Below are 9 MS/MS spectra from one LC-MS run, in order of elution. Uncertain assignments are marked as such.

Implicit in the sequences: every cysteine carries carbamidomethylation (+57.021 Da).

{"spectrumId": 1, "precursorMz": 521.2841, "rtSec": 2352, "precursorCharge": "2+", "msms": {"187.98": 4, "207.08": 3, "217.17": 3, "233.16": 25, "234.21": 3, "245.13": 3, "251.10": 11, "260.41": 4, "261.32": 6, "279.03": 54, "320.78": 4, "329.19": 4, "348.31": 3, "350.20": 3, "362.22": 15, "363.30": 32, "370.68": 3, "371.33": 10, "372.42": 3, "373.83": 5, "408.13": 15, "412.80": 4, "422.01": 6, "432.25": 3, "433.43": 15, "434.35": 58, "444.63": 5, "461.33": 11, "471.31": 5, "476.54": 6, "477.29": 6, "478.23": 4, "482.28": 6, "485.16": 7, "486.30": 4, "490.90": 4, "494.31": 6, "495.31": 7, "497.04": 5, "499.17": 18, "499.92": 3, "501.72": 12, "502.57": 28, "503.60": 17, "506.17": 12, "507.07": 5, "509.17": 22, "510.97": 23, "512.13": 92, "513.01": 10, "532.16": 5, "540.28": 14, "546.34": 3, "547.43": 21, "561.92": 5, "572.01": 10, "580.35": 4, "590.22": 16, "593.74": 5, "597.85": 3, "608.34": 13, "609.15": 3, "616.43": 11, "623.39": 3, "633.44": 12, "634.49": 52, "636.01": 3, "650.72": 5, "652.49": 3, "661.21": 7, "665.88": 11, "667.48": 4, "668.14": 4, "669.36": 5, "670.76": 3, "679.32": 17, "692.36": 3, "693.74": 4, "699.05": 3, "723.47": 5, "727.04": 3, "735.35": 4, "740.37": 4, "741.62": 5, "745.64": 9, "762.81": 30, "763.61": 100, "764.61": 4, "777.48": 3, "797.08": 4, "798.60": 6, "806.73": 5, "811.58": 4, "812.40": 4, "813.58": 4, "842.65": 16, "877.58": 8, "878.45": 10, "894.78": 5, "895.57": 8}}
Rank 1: YDESIAPLK[+6.0201] (confidence 99%)
Mods: a heavy SILAC label on K9
Calculated monoisotopic mass: 1040.5486 Da
Error: +4.9 ppm
Neutral mass: 1040.554 Da
Peak identities:
251.10: a2+
279.03: b2+
363.30: y3+
408.13: b3+
434.35: y4+
477.29: b4-H2O+
495.31: b4+
512.13: p-H2O++
547.43: y5+
590.22: b5-H2O+
608.34: b5+
609.15: b5+ 13C
616.43: y6-H2O+
634.49: y6+
679.32: b6+
763.61: y7+
764.61: y7+ 13C
878.45: y8+

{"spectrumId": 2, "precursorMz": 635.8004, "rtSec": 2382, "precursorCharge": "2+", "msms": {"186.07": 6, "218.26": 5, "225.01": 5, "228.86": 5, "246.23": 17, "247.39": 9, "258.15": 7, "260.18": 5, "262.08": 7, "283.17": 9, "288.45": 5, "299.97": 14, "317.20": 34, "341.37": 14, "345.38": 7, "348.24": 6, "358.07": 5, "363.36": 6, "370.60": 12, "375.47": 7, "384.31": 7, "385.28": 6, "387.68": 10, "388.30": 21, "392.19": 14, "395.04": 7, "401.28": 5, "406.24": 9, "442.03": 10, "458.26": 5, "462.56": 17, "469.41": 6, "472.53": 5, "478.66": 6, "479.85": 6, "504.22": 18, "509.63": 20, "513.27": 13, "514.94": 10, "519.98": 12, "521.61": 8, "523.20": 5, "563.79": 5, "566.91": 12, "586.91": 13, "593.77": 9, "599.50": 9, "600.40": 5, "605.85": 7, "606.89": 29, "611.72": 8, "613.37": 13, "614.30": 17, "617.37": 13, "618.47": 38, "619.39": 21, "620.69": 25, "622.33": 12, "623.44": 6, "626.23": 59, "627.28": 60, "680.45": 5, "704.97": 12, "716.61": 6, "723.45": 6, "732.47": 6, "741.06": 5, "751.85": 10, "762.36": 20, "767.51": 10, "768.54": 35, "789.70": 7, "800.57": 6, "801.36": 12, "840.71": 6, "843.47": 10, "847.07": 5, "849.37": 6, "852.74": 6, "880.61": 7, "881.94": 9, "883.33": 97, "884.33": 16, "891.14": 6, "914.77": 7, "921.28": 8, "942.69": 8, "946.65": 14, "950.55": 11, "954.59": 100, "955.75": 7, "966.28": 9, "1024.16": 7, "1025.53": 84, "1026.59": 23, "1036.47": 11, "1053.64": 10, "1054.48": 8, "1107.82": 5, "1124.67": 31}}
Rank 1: NMAADQMGDLAK[+6.0201] (confidence 60%)
Neutral mass: 1269.586 Da
Peak identities:
218.26: a2+
246.23: b2+
317.20: b3+
388.30: b4+
613.37: b6-H2O+
614.30: b6-NH3+
627.28: p-H2O++
762.36: b7+
768.54: y7+
801.36: b8-H2O+
954.59: y9+
955.75: y9+ 13C
1025.53: y10+
1026.59: y10+ 13C

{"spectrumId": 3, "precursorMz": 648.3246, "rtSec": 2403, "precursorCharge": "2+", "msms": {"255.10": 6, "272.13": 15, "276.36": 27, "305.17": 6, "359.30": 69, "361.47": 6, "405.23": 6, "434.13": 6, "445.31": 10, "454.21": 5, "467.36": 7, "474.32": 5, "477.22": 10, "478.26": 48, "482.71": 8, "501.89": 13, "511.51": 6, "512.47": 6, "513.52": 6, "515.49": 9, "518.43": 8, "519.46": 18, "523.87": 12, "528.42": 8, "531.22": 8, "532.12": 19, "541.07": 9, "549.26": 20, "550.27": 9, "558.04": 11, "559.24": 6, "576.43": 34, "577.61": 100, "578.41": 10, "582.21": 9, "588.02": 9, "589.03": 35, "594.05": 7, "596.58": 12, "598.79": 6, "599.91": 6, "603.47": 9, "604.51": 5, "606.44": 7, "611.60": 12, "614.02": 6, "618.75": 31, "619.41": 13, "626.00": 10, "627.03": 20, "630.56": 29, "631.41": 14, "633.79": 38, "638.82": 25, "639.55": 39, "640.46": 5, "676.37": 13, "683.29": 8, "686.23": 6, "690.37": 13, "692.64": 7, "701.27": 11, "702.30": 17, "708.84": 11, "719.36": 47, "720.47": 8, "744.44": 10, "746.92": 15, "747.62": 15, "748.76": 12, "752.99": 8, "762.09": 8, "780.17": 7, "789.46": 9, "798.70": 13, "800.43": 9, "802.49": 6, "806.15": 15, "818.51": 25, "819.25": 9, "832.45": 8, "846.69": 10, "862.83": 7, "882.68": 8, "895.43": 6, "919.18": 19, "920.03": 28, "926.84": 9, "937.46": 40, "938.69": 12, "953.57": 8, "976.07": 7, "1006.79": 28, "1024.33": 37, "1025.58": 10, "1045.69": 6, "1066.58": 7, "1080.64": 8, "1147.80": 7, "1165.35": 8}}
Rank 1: SGECDGIVLSPR[+6.0201] (confidence 99%)
Mods: a heavy SILAC label on R12
Calculated monoisotopic mass: 1294.6283 Da
Error: +4.9 ppm
Neutral mass: 1294.635 Da
Peak identities:
434.13: b4+
478.26: y4+
531.22: b5-H2O+
549.26: b5+
550.27: b5+ 13C
576.43: y10++
577.61: y5+
578.41: y5+ 13C
606.44: b6+
639.55: p-H2O++
690.37: y6+
701.27: b7-H2O+
719.36: b7+
720.47: b7+ 13C
747.62: y7+
800.43: b8-H2O+
818.51: b8+

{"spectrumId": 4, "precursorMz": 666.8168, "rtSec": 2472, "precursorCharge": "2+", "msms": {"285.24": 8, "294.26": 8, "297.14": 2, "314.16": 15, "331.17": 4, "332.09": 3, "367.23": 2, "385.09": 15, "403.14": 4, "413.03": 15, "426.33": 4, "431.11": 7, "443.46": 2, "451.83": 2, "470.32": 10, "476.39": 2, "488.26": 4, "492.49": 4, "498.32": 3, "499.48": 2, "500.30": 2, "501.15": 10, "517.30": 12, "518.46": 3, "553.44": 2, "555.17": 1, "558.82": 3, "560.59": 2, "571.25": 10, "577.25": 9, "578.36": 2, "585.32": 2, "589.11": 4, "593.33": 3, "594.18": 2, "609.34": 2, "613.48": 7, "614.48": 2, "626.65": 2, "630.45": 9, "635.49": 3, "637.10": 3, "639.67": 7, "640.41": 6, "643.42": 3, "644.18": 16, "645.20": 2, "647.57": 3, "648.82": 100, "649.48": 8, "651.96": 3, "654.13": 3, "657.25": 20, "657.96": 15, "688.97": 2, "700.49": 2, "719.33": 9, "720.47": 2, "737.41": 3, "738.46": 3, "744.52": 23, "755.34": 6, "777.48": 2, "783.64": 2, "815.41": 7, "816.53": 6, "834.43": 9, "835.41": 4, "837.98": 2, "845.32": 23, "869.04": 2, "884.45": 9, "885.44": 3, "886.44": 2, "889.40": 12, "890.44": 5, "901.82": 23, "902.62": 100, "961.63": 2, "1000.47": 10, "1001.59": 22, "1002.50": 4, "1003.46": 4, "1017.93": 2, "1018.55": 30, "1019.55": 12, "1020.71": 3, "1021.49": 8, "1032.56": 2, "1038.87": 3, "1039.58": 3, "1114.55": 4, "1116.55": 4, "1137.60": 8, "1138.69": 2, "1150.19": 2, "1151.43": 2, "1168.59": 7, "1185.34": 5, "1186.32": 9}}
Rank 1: ESDVGTNCGLFK[+6.0201] (confidence 99%)
Mods: a heavy SILAC label on K12
Calculated monoisotopic mass: 1331.6123 Da
Error: +5.1 ppm
Neutral mass: 1331.619 Da
Peak identities:
314.16: b3-H2O+
431.11: b4+
470.32: y4+ or b5-H2O+
488.26: b5+
571.25: b6-H2O+
630.45: y5+
657.96: p-H2O++
744.52: y6+
845.32: b8-H2O+ or y7+
884.45: y8-H2O+
902.62: y8+
1001.59: y9+
1002.50: y9+ 13C
1116.55: y10+

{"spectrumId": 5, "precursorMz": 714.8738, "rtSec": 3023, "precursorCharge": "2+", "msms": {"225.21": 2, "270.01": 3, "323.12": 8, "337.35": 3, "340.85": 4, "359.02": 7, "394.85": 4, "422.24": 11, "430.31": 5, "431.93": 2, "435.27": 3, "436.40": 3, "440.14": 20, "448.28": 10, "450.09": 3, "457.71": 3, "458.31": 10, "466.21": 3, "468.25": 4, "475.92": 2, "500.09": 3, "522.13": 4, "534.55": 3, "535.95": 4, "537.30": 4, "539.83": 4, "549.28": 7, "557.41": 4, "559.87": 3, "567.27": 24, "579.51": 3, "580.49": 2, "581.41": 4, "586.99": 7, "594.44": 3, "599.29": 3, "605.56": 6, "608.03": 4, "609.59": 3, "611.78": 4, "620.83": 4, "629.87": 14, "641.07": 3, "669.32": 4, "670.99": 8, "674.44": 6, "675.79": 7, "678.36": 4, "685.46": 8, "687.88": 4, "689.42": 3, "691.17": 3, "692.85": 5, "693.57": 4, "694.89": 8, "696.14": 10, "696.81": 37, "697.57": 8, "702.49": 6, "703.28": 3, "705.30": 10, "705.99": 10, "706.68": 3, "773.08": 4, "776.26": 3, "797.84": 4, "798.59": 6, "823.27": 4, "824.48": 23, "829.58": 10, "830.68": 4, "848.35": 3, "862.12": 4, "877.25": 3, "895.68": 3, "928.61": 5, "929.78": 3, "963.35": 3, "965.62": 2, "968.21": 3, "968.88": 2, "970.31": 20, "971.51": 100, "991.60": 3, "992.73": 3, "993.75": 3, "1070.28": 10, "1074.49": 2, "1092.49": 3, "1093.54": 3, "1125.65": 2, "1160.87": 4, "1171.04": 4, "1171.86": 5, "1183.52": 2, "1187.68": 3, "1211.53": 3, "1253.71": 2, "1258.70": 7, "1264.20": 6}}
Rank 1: AVSTVFDQDELAK[+6.0201] (confidence 99%)
Mods: a heavy SILAC label on K13
Calculated monoisotopic mass: 1427.7240 Da
Error: +6.4 ppm
Neutral mass: 1427.733 Da
Peak identities:
337.35: y3+
430.31: a5+
440.14: b5-H2O+
448.28: y4-H2O+
458.31: b5+
581.41: y5+
629.87: y11++
705.99: p-H2O++
824.48: y7+
848.35: b8+
971.51: y8+
1074.49: b10-H2O+
1092.49: b10+
1093.54: b10+ 13C
1187.68: b11-H2O+

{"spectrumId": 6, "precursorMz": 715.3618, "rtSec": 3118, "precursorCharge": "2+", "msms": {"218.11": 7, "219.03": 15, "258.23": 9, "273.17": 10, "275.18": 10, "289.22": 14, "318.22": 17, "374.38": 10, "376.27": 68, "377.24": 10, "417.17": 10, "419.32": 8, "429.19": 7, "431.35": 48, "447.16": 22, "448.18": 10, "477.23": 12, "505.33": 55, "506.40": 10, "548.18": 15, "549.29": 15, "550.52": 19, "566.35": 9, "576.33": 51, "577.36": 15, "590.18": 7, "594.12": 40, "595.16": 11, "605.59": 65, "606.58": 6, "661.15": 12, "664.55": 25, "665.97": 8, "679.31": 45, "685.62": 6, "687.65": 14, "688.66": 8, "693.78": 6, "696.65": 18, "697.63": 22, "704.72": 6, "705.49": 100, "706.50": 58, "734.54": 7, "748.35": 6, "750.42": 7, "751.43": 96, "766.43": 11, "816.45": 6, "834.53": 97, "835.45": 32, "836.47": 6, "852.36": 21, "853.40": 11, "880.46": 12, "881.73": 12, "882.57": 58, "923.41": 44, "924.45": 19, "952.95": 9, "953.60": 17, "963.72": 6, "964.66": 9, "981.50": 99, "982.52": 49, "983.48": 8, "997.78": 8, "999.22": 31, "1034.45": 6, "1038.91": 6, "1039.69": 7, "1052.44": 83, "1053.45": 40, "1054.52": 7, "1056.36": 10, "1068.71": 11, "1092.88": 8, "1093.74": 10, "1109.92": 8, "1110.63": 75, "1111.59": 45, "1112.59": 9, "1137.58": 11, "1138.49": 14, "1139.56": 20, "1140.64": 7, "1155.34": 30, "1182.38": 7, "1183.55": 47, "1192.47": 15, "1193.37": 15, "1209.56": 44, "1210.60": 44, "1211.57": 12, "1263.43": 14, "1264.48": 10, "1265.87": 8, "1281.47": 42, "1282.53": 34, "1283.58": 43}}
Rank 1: VFDDAMSNLGVQK[+6.0201] (confidence 99%)
Mods: a heavy SILAC label on K13
Calculated monoisotopic mass: 1428.7014 Da
Error: +5.3 ppm
Neutral mass: 1428.709 Da
Peak identities:
219.03: a2+
376.27: y7++
419.32: y4-H2O+
477.23: b4+
548.18: b5+
550.52: y5+
661.15: b6-H2O+
664.55: y6+
665.97: y12++
679.31: b6+
734.54: y7-NH3+
748.35: b7-H2O+
751.43: y7+
766.43: b7+
880.46: b8+
882.57: y8+
953.60: y9+
1068.71: y10+
1183.55: y11+

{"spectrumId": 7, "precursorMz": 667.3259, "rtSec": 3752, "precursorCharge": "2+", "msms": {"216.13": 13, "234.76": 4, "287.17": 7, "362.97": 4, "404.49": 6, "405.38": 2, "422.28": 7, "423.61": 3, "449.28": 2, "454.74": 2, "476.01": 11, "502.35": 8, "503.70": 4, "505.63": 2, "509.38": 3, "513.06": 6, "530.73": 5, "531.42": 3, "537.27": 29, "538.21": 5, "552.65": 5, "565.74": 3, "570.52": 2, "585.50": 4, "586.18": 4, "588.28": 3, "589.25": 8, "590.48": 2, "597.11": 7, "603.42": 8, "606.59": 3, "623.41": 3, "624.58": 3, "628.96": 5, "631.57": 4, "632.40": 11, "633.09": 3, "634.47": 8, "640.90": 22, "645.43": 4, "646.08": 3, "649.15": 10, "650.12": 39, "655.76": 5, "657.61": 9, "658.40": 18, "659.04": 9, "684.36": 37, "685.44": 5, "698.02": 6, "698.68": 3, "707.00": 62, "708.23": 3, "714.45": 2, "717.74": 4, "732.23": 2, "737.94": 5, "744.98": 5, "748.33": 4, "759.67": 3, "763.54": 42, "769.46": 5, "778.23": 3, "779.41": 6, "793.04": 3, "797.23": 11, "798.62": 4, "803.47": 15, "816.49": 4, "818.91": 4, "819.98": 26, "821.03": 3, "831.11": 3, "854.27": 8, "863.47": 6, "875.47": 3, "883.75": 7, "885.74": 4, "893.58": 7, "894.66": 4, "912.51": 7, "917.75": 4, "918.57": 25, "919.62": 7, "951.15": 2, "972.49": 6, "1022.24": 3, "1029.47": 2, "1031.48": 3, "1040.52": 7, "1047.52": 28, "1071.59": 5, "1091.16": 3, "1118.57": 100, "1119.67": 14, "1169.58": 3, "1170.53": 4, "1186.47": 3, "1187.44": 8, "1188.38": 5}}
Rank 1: SQAEDLFDQFK[+6.0201] (confidence 90%)
Mods: a heavy SILAC label on K11
Calculated monoisotopic mass: 1332.6293 Da
Error: +5.9 ppm
Neutral mass: 1332.637 Da
Peak identities:
216.13: b2+
287.17: b3+
658.40: p-H2O++
803.47: y6+
918.57: y7+
919.62: y7+ 13C
1047.52: y8+
1118.57: y9+
1119.67: y9+ 13C

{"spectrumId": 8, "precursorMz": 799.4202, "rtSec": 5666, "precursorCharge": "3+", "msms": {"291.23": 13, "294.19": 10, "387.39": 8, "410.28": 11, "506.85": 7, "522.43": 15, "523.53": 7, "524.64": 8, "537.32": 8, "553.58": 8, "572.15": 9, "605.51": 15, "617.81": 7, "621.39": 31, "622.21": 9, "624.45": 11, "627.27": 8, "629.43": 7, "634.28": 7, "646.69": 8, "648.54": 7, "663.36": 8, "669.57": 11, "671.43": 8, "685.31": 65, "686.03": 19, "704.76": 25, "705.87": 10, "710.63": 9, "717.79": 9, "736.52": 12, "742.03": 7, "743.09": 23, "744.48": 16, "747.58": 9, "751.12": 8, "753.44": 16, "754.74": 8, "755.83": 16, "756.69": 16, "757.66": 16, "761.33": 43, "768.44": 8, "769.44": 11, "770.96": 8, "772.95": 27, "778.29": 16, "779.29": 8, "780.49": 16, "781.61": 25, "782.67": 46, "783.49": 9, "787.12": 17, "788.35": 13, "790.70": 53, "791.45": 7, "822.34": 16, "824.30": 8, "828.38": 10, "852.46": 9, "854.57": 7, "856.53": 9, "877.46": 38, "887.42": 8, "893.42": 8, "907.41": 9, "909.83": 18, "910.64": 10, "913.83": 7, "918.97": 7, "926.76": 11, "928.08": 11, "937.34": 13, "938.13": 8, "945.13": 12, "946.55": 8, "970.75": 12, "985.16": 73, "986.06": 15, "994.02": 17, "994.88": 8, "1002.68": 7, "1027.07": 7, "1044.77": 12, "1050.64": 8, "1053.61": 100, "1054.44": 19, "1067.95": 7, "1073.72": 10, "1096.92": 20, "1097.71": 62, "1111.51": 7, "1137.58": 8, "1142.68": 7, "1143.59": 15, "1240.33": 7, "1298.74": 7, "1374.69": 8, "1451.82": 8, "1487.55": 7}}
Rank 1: TPVGACATSVESVDIGVETILSGK[+6.0201] (confidence 90%)
Mods: a heavy SILAC label on K24
Calculated monoisotopic mass: 2395.2248 Da
Error: +5.8 ppm
Neutral mass: 2395.239 Da
Peak identities:
410.28: y4+
621.39: b13-H2O++
624.45: y6+
744.48: b15++
753.44: y7+
772.95: b16++
822.34: b17++
852.46: y8+
887.42: b18++
937.34: b19++
985.16: b20-H2O++
994.02: b20++
1137.58: y11+
1374.69: b14+
1487.55: b15+

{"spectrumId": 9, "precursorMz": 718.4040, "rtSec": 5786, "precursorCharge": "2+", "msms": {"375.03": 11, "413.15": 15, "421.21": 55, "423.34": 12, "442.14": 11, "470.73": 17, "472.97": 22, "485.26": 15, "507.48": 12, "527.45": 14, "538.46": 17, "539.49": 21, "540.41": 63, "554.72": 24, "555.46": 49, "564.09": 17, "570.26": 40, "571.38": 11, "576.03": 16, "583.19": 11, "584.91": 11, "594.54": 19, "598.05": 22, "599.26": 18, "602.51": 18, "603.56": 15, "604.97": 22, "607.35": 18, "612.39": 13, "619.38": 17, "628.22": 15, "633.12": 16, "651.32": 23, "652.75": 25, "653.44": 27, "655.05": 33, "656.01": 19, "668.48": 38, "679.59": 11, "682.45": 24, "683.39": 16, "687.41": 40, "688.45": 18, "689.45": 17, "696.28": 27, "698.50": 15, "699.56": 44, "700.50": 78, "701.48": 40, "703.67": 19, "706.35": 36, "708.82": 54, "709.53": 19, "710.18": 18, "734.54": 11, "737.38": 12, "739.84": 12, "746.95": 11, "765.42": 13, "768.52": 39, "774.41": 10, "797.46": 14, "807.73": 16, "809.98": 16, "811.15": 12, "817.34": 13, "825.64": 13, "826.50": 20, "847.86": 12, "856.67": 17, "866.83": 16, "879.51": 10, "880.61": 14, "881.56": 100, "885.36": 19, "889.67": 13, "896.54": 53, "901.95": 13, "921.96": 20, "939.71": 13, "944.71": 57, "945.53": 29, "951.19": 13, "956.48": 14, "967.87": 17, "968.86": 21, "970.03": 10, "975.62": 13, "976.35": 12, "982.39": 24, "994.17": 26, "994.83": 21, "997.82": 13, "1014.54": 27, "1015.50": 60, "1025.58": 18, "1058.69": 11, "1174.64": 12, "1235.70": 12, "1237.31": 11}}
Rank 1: VVNEIIDILMDR[+6.0201] (confidence 99%)
Mods: a heavy SILAC label on R12
Calculated monoisotopic mass: 1434.7848 Da
Error: +6.0 ppm
Neutral mass: 1434.793 Da
Peak identities:
540.41: y4+
555.46: b5+
653.44: y5+
668.48: b6+
709.53: p-H2O++
768.52: y6+
879.51: b8-NH3+
881.56: y7+
896.54: b8+

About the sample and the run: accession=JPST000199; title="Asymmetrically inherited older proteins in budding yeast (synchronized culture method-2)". The sample was taken from Saccharomyces cerevisiae. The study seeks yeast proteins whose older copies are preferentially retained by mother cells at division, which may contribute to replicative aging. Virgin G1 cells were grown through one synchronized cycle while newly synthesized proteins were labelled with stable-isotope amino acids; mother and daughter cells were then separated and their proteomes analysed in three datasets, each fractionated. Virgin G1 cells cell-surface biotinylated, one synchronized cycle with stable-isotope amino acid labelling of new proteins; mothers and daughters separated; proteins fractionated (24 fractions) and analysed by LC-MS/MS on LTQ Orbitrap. Recorded for this sample: run type: fraction series; material: mother cells; time: one synchronized cell cycle from virgin G1 cells; fraction: 2. The peptides result from digestion with trypsin. Spectra were acquired on LTQ Orbitrap. The fragment scans are low resolution (about ±0.5 m/z).